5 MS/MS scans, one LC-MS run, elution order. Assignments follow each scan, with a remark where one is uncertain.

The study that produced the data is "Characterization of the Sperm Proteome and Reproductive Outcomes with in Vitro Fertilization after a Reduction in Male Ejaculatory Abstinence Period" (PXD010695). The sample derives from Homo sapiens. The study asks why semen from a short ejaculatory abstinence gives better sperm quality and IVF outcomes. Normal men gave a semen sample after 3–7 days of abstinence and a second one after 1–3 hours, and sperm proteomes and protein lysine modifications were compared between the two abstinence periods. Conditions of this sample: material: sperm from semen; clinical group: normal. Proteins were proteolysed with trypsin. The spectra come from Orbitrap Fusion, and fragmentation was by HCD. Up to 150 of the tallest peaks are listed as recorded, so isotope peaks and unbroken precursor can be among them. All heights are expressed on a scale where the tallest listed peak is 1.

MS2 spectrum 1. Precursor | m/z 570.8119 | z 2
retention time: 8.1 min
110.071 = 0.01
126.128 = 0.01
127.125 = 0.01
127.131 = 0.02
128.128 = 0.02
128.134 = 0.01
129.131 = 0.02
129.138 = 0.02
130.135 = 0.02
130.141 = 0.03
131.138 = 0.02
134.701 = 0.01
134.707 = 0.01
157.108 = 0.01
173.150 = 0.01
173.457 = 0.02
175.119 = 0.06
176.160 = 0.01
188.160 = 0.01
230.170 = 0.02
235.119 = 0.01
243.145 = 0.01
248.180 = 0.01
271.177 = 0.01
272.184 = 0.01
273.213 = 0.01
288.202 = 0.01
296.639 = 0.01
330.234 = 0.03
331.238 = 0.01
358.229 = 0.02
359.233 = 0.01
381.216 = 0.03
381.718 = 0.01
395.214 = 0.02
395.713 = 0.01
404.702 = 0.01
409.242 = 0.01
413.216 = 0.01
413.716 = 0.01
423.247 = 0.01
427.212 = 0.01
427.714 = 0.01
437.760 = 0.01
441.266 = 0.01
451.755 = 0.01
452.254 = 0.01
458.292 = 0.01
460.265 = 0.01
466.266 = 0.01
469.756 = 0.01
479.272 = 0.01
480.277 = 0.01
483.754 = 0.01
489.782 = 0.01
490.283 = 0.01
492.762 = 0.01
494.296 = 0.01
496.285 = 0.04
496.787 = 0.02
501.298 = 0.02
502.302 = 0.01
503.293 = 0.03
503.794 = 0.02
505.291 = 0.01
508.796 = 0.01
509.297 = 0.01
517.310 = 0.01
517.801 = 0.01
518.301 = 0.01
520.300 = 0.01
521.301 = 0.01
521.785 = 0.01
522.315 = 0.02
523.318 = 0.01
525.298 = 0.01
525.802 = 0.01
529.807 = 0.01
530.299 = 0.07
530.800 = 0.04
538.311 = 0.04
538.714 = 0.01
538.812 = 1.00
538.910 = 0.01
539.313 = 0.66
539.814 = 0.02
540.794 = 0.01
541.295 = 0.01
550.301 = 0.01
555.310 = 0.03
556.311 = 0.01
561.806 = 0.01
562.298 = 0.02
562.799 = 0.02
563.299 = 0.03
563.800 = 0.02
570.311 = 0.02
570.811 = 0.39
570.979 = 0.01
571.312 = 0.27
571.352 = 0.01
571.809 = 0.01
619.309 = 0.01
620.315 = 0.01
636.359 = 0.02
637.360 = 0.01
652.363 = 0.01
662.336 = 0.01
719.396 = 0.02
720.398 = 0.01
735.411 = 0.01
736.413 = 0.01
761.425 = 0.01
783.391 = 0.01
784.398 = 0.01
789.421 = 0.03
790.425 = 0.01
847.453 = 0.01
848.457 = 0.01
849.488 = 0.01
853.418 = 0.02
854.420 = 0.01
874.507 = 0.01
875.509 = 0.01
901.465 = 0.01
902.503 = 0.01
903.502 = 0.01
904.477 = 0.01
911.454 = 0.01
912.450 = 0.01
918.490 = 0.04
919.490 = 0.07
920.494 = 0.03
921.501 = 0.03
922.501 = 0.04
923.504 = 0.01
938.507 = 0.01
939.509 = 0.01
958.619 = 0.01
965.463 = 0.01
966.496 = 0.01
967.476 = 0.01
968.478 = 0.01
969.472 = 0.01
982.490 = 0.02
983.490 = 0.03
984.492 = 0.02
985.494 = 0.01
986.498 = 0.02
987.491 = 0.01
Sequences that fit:
1) [+229.1629]-QM[+15.9949]NPHIR [90%]
Molecular formula: C45[13C]4H82N15[15N]O13S
Protein match: Ubiquitin-like modifier-activating enzyme 1 (UBA1, P22314)
Neutral mass: 1139.609 Da
Peak annotations:
110.071 imm H
126.128 reporter
127.125 reporter
127.131 reporter
128.128 reporter
128.134 reporter
129.131 reporter
129.138 reporter
130.135 reporter
130.141 reporter
131.138 reporter
157.108 y1-H2O
175.119 y1
230.170 cleaved tag
271.177 y2-NH3
288.202 y2
330.234 a1
331.238 a1 iso1
358.229 b1
359.233 b1 iso1
427.212 b5^2+
427.714 b5^2+ iso1
441.266 b2-CH4SO
483.754 b6^2+
505.291 y4-NH3
522.315 y4
523.318 y4 iso1
538.812 precursor-CH4SO^2+
539.313 precursor-CH4SO^2+ iso1
539.814 precursor-CH4SO^2+ iso2
555.310 b3-CH4SO
556.311 b3-CH4SO iso1
561.806 precursor-H2O^2+
562.298 precursor-NH3^2+
562.799 precursor-NH3^2+ iso1
570.811 precursor^2+
571.312 precursor^2+ iso1
571.809 precursor^2+ iso2
619.309 b3
620.315 b3 iso1
636.359 y5
637.360 y5 iso1
652.363 b4-CH4SO
719.396 y6-CH4SO
720.398 y6-CH4SO iso1
783.391 y6
784.398 y6 iso1
789.421 b5-CH4SO
790.425 b5-CH4SO iso1
853.418 b5
854.420 b5 iso1
902.503 b6-CH4SO
903.502 b6-CH4SO iso1
938.507 a6
939.509 a6 iso1
966.496 b6

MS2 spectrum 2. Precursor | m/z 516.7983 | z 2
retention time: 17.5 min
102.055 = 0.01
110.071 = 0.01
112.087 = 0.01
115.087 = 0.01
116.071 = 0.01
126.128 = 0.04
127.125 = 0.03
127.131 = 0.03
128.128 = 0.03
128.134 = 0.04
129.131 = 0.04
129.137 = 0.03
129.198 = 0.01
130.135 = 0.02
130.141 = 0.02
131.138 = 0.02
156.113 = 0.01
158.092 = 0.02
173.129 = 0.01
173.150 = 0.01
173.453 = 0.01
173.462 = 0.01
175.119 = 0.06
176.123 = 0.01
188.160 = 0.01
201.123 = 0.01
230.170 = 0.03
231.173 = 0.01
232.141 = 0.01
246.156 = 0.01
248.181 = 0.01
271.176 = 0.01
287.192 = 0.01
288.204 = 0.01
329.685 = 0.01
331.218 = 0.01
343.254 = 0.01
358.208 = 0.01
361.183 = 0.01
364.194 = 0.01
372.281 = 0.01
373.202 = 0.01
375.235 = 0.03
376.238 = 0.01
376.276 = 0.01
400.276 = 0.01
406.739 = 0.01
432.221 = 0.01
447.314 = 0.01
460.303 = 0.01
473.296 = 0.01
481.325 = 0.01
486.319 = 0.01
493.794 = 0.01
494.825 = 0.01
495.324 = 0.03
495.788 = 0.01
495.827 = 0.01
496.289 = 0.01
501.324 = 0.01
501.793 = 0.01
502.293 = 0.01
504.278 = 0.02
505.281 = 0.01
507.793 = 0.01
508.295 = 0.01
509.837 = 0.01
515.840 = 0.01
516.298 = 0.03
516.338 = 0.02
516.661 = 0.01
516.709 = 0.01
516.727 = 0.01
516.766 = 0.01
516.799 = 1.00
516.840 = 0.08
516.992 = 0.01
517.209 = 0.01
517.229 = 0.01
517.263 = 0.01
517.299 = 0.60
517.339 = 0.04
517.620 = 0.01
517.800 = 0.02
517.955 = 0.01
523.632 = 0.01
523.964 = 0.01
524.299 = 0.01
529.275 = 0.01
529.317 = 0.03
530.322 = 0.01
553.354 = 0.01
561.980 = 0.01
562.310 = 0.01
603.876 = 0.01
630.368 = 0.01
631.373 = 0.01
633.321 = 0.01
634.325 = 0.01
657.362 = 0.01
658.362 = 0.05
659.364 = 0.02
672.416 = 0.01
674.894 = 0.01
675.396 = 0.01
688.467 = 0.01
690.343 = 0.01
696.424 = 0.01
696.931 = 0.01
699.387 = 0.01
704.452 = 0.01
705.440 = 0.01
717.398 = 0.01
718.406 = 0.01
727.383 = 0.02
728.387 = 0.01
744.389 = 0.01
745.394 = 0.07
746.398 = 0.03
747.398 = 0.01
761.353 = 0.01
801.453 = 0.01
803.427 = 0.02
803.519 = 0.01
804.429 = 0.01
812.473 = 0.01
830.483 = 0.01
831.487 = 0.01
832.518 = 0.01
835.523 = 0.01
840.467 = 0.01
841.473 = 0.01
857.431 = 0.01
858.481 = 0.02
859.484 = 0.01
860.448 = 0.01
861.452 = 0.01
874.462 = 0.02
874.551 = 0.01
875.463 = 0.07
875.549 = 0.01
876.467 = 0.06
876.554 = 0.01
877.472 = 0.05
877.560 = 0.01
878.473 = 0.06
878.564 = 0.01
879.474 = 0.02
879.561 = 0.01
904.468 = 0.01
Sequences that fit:
1) [+229.1629]-GIEESLR [70%]
2) [+229.1629]-LGEESIR [10%]
Different peptides fit this precursor.
Neutral mass: 1031.582 Da
Peak annotations (top candidate):
102.055 imm E
112.087 imm R-NH3
126.128 reporter
127.125 reporter
127.131 reporter
128.128 reporter
128.134 reporter
129.131 reporter
129.137 reporter
130.135 reporter
130.141 reporter
131.138 reporter
158.092 y1-NH3
173.129 int SL-CO
175.119 y1
176.123 y1 iso1
201.123 int SL
230.170 cleaved tag
231.173 cleaved tag iso1
271.176 y2-NH3
287.192 b1
288.204 y2
358.208 y3-NH3
372.281 a2
375.235 y3
376.238 y3 iso1
400.276 b2
501.324 a3
504.278 y4
505.281 y4 iso1
507.793 precursor-H2O^2+
508.295 precursor-H2O^2+ iso1
516.799 precursor^2+
529.317 b3
530.322 b3 iso1
630.368 a4
631.373 a4 iso1
633.321 y5
634.325 y5 iso1
658.362 b4
659.364 b4 iso1
717.398 a5
718.406 a5 iso1
727.383 b5-H2O
728.387 b5-H2O iso1
745.394 b5
746.398 b5 iso1
747.398 b5 iso2
830.483 a6
831.487 a6 iso1
840.467 b6-H2O
841.473 b6-H2O iso1
858.481 b6
859.484 b6 iso1

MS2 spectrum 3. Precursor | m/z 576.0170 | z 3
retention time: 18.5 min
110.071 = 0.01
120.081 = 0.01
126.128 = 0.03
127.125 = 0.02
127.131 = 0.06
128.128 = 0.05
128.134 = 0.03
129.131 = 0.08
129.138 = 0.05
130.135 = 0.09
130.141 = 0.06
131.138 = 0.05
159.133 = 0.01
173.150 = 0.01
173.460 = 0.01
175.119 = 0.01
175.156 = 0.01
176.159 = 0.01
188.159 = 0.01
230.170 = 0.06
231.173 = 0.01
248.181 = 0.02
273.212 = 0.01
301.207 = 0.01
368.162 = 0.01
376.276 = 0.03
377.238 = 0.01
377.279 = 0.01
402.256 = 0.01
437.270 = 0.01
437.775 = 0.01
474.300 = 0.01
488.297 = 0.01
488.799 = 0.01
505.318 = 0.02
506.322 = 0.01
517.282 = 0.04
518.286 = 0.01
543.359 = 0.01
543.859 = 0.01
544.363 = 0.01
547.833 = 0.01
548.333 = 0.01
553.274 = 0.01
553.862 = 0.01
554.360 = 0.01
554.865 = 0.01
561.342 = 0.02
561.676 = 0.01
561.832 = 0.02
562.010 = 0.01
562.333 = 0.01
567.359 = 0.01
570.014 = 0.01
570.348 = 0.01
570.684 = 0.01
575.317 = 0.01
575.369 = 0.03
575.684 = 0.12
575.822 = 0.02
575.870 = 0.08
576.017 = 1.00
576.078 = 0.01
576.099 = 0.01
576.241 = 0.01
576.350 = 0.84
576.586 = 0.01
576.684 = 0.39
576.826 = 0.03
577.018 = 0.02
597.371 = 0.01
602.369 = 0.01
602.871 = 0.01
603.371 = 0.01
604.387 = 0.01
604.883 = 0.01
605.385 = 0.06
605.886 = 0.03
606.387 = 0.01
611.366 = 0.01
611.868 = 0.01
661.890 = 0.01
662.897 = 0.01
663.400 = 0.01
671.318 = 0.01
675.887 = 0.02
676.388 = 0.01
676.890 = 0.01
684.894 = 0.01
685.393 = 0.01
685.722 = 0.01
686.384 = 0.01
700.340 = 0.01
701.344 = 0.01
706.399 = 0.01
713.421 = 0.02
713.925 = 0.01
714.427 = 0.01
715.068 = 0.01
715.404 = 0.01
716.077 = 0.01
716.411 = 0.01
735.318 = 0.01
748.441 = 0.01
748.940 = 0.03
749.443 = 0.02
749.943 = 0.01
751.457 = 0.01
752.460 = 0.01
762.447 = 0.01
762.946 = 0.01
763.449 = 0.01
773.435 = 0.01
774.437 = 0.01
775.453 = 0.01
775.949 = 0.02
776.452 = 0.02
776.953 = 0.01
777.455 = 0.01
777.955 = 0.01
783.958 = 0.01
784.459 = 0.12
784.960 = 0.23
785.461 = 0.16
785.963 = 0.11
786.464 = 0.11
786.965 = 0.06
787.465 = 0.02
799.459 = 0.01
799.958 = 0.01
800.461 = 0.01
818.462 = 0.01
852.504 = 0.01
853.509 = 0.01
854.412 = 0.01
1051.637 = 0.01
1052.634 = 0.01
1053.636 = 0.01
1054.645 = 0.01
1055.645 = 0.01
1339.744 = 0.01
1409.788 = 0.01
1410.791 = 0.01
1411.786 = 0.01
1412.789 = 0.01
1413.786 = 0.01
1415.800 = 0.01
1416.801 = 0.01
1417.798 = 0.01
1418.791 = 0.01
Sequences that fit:
1) [+229.1629]-ATDK[+229.1629]TFVEK[+229.1629] [99%]
Molecular formula: C70[13C]12H135N14[15N]3O22
Protein match: Myosin-10 (MYH10, P35580)
Neutral mass: 1725.029 Da
Peak annotations:
120.081 imm F
126.128 reporter
127.125 reporter
127.131 reporter
128.128 reporter
128.134 reporter
129.131 reporter
129.138 reporter
130.135 reporter
130.141 reporter
131.138 reporter
230.170 cleaved tag
231.173 cleaved tag iso1
273.212 a1
301.207 b1
376.276 y1
377.279 y1 iso1
402.256 b2
437.775 b4^2+
488.297 b5^2+
488.799 b5^2+ iso1
505.318 y2
506.322 y2 iso1
517.282 b3
518.286 b3 iso1
561.832 b6^2+
562.333 b6^2+ iso1
570.014 precursor-H2O^3+
570.348 precursor-H2O^3+ iso1
570.684 precursor-H2O^3+ iso2
576.017 precursor^3+
604.387 y3
605.385 y6^2+
605.886 y6^2+ iso1
606.387 y6^2+ iso2
611.366 b7^2+
611.868 b7^2+ iso1
662.897 y7^2+
663.400 y7^2+ iso1
675.887 b8^2+
676.388 b8^2+ iso1
676.890 b8^2+ iso2
713.421 y8^2+
713.925 y8^2+ iso1
714.427 y8^2+ iso2
751.457 y4
752.460 y4 iso1
852.504 y5
853.509 y5 iso1

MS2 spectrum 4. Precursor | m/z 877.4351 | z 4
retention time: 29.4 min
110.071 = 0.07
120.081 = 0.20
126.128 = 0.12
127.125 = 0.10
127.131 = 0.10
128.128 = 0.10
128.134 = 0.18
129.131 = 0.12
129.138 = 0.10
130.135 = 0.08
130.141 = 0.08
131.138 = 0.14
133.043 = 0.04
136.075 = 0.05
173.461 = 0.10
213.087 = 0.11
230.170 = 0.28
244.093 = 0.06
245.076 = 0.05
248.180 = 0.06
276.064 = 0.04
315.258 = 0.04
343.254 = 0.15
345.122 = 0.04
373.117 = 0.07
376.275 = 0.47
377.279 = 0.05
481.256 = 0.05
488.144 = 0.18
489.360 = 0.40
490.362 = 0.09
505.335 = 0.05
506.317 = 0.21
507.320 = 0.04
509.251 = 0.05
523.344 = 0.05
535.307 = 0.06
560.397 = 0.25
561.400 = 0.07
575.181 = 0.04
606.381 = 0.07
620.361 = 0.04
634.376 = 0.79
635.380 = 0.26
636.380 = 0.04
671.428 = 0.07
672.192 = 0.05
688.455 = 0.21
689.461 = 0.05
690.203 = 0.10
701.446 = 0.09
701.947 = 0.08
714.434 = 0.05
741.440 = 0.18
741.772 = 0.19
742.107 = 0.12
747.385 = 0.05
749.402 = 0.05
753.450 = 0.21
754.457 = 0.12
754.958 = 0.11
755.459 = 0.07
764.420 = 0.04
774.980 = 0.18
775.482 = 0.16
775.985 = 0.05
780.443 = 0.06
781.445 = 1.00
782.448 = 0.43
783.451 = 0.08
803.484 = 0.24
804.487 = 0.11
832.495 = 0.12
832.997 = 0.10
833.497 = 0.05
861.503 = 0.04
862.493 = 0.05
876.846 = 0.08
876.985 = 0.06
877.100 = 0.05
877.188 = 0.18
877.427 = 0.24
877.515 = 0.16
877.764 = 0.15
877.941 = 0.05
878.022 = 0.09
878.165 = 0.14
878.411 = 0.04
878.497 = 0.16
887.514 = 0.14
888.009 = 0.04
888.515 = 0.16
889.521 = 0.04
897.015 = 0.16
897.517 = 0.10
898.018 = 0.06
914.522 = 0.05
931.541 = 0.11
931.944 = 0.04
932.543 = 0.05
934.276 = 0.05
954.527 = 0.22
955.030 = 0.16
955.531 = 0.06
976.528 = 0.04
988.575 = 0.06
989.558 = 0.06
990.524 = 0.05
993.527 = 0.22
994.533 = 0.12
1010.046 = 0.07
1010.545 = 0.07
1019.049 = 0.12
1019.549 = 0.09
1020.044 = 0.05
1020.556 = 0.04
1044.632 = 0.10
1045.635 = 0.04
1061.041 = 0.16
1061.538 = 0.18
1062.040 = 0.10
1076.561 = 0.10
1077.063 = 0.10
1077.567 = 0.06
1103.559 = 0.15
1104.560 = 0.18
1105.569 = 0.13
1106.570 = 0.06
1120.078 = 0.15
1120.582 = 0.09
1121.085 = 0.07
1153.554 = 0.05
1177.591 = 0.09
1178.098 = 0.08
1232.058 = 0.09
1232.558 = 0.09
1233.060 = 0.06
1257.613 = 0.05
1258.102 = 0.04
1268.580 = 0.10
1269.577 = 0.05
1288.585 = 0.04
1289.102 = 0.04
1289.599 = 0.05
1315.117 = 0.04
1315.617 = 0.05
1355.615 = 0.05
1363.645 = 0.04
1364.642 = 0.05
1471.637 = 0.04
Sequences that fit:
1) [+229.1629]-IYQFPDC[+57.0215]DSDEDEDFK[+229.1629]LQDQALK[+229.1629] [99%]
Molecular formula: C146[13C]12H239N32[15N]3O52S
Protein match: Septin-4 (SEPTIN4, O43236)
Neutral mass: 3505.711 Da
Peak annotations:
120.081 imm F
126.128 reporter
127.125 reporter
127.131 reporter
128.128 reporter
128.134 reporter
129.131 reporter
129.138 reporter
130.135 reporter
130.141 reporter
131.138 reporter
133.043 imm C(cam)
136.075 imm Y
213.087 int PD
230.170 cleaved tag
244.093 int QD
245.076 int DE
276.064 int DC[+57.0215]
315.258 a1
343.254 b1
373.117 int PDC[+57.0215]
376.275 y1
377.279 y1 iso1
488.144 int PDC[+57.0215]D
489.360 y2
490.362 y2 iso1
505.335 int FK[+229.1629]
506.317 b2
507.320 b2 iso1
560.397 y3
561.400 y3 iso1
575.181 int PDC[+57.0215]DS
606.381 a3
620.361 int DFK[+229.1629]
634.376 b3
635.380 b3 iso1
636.380 b3 iso2
671.428 y4-NH3
688.455 y4
689.461 y4 iso1
690.203 int PDC[+57.0215]DSD
701.446 y8^2+
701.947 y8^2+ iso1
714.434 int K[+229.1629]LQD
749.402 int EDFK[+229.1629]
753.450 a4
754.457 a4 iso1
755.459 a4 iso2
764.420 b4-NH3
774.980 y9^2+
775.482 y9^2+ iso1
775.985 y9^2+ iso2
781.445 b4
782.448 b4 iso1
783.451 b4 iso2
803.484 y5
804.487 y5 iso1
832.495 y10^2+
832.997 y10^2+ iso1
833.497 y10^2+ iso2
897.015 y11^2+
897.517 y11^2+ iso1
898.018 y11^2+ iso2
914.522 y6-NH3
931.541 y6
932.543 y6 iso1
954.527 y12^2+
955.030 y12^2+ iso1
955.531 y12^2+ iso2
993.527 b6
994.533 b6 iso1
1010.046 y13-H2O^2+
1010.545 y13-H2O^2+ iso1
1019.049 y13^2+
1019.549 y13^2+ iso1
1020.044 y13^2+ iso2
1044.632 y7
1045.635 y7 iso1
1076.561 y14^2+
1077.063 y14^2+ iso1
1077.567 y14^2+ iso2
1120.078 y15^2+
1120.582 y15^2+ iso1
1121.085 y15^2+ iso2
1153.554 b7
1177.591 y16^2+
1178.098 y16^2+ iso1
1232.058 b16^2+
1232.558 b16^2+ iso1
1233.060 b16^2+ iso2
1257.613 y17^2+
1268.580 b8
1269.577 b8 iso1
1315.117 y18^2+
1315.617 y18^2+ iso1
1355.615 b9
1363.645 y19^2+

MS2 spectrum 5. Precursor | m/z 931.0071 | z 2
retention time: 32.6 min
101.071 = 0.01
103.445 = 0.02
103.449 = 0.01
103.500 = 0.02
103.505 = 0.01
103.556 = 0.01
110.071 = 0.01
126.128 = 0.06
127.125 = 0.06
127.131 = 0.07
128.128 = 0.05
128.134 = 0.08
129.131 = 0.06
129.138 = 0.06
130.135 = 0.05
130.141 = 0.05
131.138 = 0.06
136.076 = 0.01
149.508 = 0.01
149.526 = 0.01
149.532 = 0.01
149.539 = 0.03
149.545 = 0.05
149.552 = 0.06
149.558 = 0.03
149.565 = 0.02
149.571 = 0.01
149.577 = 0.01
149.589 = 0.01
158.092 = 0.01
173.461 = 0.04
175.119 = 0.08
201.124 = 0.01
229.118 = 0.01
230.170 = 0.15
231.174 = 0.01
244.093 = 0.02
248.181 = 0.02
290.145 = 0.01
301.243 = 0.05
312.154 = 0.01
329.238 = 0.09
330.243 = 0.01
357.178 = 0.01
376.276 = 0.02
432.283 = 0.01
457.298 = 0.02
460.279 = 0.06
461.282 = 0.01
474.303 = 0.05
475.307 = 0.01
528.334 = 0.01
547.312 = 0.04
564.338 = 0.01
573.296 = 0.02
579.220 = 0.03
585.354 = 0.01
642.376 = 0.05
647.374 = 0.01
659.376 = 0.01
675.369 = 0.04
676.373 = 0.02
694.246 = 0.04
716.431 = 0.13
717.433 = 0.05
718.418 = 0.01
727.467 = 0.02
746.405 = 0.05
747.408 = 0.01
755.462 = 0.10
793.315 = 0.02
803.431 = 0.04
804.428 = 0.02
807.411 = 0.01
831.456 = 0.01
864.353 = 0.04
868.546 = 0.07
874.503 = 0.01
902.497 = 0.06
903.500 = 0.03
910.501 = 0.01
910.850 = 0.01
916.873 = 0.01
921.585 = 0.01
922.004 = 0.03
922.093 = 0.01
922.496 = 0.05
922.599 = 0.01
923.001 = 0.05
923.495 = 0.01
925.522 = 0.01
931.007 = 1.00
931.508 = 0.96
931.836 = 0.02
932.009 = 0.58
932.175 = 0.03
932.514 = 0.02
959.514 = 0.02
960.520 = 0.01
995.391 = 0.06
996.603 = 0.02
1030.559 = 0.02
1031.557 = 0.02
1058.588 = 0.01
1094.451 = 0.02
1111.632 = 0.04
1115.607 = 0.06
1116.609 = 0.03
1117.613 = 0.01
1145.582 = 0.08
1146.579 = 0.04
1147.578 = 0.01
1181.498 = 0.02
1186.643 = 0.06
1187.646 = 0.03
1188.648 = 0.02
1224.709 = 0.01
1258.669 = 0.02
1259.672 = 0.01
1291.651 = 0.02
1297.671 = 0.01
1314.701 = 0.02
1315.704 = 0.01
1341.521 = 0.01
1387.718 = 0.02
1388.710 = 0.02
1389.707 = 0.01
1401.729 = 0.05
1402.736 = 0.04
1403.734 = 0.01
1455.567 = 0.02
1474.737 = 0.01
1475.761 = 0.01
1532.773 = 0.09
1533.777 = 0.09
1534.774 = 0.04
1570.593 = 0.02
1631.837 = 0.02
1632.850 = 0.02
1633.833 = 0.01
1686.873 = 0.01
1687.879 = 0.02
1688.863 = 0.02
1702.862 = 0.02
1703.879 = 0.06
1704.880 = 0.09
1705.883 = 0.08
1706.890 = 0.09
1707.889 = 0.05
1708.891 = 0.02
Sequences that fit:
1) [+229.1629]-VMSQAGVQDLESLVR [99%]
Molecular formula: C76[13C]4H138N21[15N]O26S
Protein match: Deleted in lung and esophageal cancer protein 1 (DLEC1, Q9Y238)
Neutral mass: 1860.000 Da
Peak annotations:
101.071 imm Q
126.128 reporter
127.125 reporter
127.131 reporter
128.128 reporter
128.134 reporter
129.131 reporter
129.138 reporter
130.135 reporter
130.141 reporter
131.138 reporter
158.092 y1-NH3
175.119 y1
201.124 int SL
229.118 int DL
230.170 cleaved tag
231.174 cleaved tag iso1
244.093 int QD
301.243 a1
329.238 b1
330.243 b1 iso1
357.178 int QDL
432.283 a2
460.279 b2
461.282 b2 iso1
474.303 y4
475.307 y4 iso1
547.312 b3
647.374 a4
675.369 b4
676.373 b4 iso1
716.431 y6
717.433 y6 iso1
746.405 b5
747.408 b5 iso1
803.431 b6
804.428 b6 iso1
831.456 y7
874.503 a7
902.497 b7
903.500 b7 iso1
922.004 precursor-H2O^2+
922.496 precursor-NH3^2+
923.001 precursor-NH3^2+ iso1
923.495 precursor-NH3^2+ iso2
931.007 precursor^2+
931.508 precursor^2+ iso1
932.009 precursor^2+ iso2
932.514 precursor^2+ iso3
959.514 y8
960.520 y8 iso1
1030.559 b8
1031.557 b8 iso1
1058.588 y9
1115.607 y10
1116.609 y10 iso1
1117.613 y10 iso2
1145.582 b9
1146.579 b9 iso1
1147.578 b9 iso2
1186.643 y11
1187.646 y11 iso1
1188.648 y11 iso2
1258.669 b10
1259.672 b10 iso1
1297.671 y12-NH3
1314.701 y12
1315.704 y12 iso1
1387.718 b11
1388.710 b11 iso1
1389.707 b11 iso2
1401.729 y13
1402.736 y13 iso1
1403.734 y13 iso2
1474.737 b12
1532.773 y14
1533.777 y14 iso1
1534.774 y14 iso2